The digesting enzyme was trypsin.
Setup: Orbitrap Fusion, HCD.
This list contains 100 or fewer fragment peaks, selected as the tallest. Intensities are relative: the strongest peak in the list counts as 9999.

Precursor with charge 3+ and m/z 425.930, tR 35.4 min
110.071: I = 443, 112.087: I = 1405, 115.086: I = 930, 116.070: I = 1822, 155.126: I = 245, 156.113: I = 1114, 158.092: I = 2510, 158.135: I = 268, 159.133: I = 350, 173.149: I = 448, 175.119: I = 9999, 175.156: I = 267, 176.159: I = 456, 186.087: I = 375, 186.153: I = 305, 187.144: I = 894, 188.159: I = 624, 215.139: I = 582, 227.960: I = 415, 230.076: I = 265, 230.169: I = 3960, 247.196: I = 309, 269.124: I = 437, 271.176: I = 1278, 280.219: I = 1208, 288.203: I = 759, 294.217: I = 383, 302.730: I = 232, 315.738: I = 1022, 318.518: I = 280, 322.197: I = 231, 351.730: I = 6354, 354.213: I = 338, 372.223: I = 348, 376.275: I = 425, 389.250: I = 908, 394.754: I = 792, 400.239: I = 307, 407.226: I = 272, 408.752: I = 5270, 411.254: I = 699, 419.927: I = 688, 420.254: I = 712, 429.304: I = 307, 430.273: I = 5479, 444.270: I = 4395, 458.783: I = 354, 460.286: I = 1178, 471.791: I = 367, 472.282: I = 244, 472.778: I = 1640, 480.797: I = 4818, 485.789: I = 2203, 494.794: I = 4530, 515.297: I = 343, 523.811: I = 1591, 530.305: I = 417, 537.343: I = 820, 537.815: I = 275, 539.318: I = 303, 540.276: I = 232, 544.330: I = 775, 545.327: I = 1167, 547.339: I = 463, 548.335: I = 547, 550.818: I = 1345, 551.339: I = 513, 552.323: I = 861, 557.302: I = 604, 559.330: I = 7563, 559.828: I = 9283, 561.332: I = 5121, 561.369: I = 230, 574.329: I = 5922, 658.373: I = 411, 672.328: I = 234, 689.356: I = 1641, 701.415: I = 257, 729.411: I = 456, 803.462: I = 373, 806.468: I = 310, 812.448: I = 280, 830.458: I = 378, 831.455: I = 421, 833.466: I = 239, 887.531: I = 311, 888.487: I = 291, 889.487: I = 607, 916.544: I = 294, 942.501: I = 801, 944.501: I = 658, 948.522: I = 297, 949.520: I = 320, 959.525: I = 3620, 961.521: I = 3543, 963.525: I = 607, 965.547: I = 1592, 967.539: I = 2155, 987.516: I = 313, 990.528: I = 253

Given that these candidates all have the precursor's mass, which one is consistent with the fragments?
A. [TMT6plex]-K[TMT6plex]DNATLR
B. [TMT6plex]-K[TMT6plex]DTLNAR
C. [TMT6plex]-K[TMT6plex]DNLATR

[TMT6plex]-K[TMT6plex]DNATLR (A).

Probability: 0.99
Marked peaks:
| m/z | ion |
|---|---|
| 175.12 | y1 |
| 288.20 | y2 |
| 389.25 | y3 |
| 460.29 | y4 |
| 574.33 | y5 |
| 689.36 | y6 |
| 294.22 | b1++ |
| 351.73 | b2++ |
| 408.75 | b3++ |
| 887.53 | b4 |
| 444.27 | b4++ |
| 494.79 | b5++ |
| 551.34 | b6++ |
| 158.09 | y1-NH3 |
| 271.18 | y2-NH3 |
| 372.22 | y3-NH3 |
| 557.30 | y5-NH3 |
| 672.33 | y6-NH3 |
| 400.24 | b3-NH3++ |
| 485.79 | b5-H2O++ |
| 419.93 | precursor-H2O+++ |
| 420.25 | precursor-NH3+++ |
| 112.09 | R-NH3 immonium |
| 230.17 | cleaved tag |